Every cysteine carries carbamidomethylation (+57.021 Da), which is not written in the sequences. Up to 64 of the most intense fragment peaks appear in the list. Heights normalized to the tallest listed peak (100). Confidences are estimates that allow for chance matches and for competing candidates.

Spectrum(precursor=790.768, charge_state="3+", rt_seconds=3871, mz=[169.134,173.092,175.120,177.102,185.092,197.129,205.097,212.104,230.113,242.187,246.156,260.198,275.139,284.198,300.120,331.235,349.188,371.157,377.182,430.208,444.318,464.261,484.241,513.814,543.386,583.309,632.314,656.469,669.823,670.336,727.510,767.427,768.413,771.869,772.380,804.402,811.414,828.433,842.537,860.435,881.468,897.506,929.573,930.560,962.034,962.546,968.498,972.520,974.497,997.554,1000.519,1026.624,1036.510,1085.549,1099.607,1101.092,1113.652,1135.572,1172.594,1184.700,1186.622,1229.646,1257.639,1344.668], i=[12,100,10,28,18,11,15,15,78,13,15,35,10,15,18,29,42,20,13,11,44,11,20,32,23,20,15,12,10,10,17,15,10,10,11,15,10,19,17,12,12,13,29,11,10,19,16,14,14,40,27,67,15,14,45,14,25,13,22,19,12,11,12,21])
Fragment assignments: y2 +LK at 260.198, y3 +A at 331.235, y4 +L at 444.318, y5 +V at 543.386, y6 +L at 656.469, y7 +A at 727.510, y8 +D at 842.537, y9 +S at 929.573, y10 +P at 1026.624, y10++ at 513.814, y11 +S at 1113.652, y12 +A at 1184.700, y17++ at 897.506, y18++ +E at 962.034, y19++ +A at 997.554, y21++ +GF at 1099.607, b2 +TA at 173.092, b3 +G at 230.113, b4 +F at 377.182, b8 at 804.402, b10 +PV at 1000.519, b12 +WA at 1257.639, b13 +S at 1344.668, y2-H2O at 242.187, b3-H2O at 212.104, b5-H2O at 430.208, a4 at 349.188, a12 at 1229.646, int PV-CO at 169.134, int GF-CO at 177.102, int SP at 185.092, int PV at 197.129, int GF at 205.097, int ALV at 284.198, int PSD at 300.120, int PSDA at 371.157, int PSDAL at 484.241, int PSDALV at 583.309
Likeliest peptide: TAGFAEARPVWASPSDALVLALK, probability 0.99
Mods: none
Calculated mass: 2369.2743 Da
Explained intensity: 74%
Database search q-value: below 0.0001
Measured neutral mass: 2369.282 Da
Order not shown by the fragments: T1-A2, A7-R8, P9-V10, L22-K23

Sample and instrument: The sample material stems from Streptomyces peucetius subsp. caesius. Digestion was done with trypsin. Recorded with HCD fragmentation (instrument: Q Exactive HF).